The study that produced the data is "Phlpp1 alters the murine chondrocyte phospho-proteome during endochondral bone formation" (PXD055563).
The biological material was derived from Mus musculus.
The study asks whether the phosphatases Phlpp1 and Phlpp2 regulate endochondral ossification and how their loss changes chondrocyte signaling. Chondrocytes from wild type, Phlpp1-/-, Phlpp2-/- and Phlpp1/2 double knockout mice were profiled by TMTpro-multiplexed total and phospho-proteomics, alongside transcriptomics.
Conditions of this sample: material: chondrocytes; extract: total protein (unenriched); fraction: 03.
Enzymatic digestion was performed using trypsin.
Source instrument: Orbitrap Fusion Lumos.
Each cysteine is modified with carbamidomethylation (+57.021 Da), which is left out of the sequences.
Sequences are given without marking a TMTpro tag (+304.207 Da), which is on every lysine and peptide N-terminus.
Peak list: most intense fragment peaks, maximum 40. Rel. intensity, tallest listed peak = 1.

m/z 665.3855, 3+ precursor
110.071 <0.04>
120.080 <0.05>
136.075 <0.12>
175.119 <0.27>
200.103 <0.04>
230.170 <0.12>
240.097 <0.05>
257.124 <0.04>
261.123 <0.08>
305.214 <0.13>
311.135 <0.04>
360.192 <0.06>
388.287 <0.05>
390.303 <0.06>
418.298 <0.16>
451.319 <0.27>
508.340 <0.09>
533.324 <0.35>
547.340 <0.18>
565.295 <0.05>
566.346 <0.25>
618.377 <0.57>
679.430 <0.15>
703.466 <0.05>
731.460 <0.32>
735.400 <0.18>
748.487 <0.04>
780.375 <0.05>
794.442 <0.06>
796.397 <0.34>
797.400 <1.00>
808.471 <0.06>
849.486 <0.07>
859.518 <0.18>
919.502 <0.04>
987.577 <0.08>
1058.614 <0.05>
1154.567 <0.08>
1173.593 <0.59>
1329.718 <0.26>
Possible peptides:
1. LEALQQAQEIDK - high
Modified residues: only the fixed ones; Chemical formula: C75[13C]14H150N18[15N]4O28; Calculated mass: 1993.1341 Da; Precursor mass error: +0.3 ppm; From protein: Ribosome quality control complex subunit NEMF (Nemf, Q8CCP0); Protein's organism: Mus musculus; Order taken from the database: none
Peak annotations:
110.071 <0.04> <?>
120.080 <0.05> <?>
136.075 <0.12> <?>
175.119 <0.27> <?>
200.103 <0.04> <?>
230.170 <0.12> <?>
240.097 <0.05> <?>
257.124 <0.04> <?>
261.123 <0.08> <?>
305.214 <0.13> <tag ion>
311.135 <0.04> <?>
360.192 <0.06> <?>
388.287 <0.05> <?>
390.303 <0.06> <a1>
418.298 <0.16> <b1>
451.319 <0.27> <y1>
508.340 <0.09> <?>
533.324 <0.35> <?>
547.340 <0.18> <b2>
565.295 <0.05> <?>
566.346 <0.25> <y2>
618.377 <0.57> <b3>
679.430 <0.15> <y3>
703.466 <0.05> <a4>
731.460 <0.32> <b4>
735.400 <0.18> <?>
748.487 <0.04> <?>
780.375 <0.05> <?>
794.442 <0.06> <?>
796.397 <0.34> <?>
797.400 <1.00> <?>
808.471 <0.06> <y4>
849.486 <0.07> <?>
859.518 <0.18> <b5>
919.502 <0.04> <y5-NH3>
987.577 <0.08> <b6>
1058.614 <0.05> <b7>
1154.567 <0.08> <?>
1173.593 <0.59> <?>
1329.718 <0.26> <?>